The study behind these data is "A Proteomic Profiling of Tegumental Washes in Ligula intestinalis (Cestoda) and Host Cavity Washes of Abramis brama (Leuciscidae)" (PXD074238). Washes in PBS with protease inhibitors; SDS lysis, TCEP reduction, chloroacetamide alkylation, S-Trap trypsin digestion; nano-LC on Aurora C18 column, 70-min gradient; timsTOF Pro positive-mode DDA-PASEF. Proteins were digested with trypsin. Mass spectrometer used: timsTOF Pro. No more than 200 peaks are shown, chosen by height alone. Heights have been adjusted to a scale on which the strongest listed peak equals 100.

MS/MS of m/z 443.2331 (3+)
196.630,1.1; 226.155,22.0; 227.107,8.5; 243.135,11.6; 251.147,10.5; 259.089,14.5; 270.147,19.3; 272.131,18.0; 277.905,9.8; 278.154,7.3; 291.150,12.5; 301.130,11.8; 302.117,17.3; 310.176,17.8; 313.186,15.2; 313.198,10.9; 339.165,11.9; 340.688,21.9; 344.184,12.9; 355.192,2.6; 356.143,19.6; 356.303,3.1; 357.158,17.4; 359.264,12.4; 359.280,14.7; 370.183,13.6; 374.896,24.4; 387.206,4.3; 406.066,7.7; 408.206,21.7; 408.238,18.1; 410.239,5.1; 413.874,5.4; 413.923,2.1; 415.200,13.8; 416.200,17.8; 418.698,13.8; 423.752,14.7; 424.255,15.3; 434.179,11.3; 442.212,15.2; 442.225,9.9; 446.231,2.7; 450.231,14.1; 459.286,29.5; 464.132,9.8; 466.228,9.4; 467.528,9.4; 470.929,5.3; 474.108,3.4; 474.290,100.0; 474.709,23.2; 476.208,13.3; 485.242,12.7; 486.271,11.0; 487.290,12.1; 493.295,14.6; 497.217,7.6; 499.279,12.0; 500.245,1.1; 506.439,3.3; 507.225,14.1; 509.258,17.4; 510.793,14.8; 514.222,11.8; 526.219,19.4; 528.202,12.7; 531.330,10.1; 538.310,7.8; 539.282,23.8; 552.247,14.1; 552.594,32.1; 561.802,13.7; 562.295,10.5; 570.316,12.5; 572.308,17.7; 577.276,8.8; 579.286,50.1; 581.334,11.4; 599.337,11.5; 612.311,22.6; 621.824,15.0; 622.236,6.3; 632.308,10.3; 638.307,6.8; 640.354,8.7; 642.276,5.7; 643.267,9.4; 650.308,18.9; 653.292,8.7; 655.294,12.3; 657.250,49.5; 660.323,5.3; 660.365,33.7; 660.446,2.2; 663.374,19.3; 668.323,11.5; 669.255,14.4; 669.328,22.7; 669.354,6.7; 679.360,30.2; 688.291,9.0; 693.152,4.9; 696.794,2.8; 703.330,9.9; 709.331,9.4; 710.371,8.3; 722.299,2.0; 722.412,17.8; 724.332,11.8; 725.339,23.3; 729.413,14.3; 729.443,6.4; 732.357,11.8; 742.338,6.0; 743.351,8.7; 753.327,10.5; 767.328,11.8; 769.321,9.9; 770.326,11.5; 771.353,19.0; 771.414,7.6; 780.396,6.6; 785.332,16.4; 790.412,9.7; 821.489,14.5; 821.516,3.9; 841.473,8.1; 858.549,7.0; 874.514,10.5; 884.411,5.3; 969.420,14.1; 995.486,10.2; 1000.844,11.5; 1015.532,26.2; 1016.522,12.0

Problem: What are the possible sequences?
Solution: SPKPEEWDIVK, probability 99%

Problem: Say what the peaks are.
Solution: 359.264 (y3), 474.290 (y4), 660.365 (y5), 572.308 (y9²⁺), 313.186 (b3), 410.239 (b4), 539.282 (b5), 270.147 (b5²⁺), 668.323 (b6), 969.420 (b8), 771.414 (y6-H2O), 612.311 (y10-NH3²⁺), 650.308 (b6-H2O), 418.698 (b7-H2O²⁺), 476.208 (b8-H2O²⁺)

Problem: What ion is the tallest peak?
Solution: Ion: y4. m/z: 474.290. Corresponds to the last 4 residues (DIVK), charge 1+.

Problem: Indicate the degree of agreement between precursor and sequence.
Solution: With a calculated m/z of 443.2346, the error comes to -3.4 ppm.